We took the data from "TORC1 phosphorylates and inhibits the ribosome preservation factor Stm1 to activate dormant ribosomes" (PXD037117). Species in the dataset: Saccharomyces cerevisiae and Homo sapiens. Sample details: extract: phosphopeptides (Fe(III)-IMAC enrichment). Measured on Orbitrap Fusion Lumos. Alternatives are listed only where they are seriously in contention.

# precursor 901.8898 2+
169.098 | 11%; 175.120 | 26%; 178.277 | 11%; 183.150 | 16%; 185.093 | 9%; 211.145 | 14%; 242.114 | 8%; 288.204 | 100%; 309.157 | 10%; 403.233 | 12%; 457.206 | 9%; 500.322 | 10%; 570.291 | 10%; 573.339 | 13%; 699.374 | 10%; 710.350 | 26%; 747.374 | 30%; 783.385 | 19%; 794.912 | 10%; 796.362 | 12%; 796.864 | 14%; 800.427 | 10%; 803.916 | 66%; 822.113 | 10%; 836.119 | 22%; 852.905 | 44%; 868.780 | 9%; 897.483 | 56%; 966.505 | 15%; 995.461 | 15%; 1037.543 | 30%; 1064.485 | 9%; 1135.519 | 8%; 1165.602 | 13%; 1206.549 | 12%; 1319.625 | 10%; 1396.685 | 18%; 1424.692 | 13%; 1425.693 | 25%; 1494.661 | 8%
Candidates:
#1 LPSGSGAAS[Phospho]PTGS[Phospho]AVDIR (85%)
#2 LPSGSGAAS[Phospho]PT[Phospho]GSAVDIR (10%)
The site of the modification is ambiguous.
PTMs: phosphorylation on S9 and phosphorylation on S13 | Elemental formula: C68H117N21O32P2 | Mass error: +0.1 ppm | Intensity explained: 56% | Measured neutral mass: 1801.765 Da
Labelled peaks (top candidate):
y2 288.204
y9-H3PO4 897.483
precursor-H3PO4 2+ 852.905
b9-H3PO4 710.350
y1 175.120
a2 183.150
y9 995.461
b2 211.145
y17-H3PO4 2+ iso1 796.864
y5 573.339
y12-H3PO4 1206.549
y3 403.233
y17-H3PO4 2+ 796.362
b7 570.291
y8-H3PO4 800.427
internal-PSGSGA 457.206
y10-H3PO4 1064.485
internal-PS 185.093
y11-H3PO4 1135.519
y16-H3PO4 1494.661
internal-PSG 242.114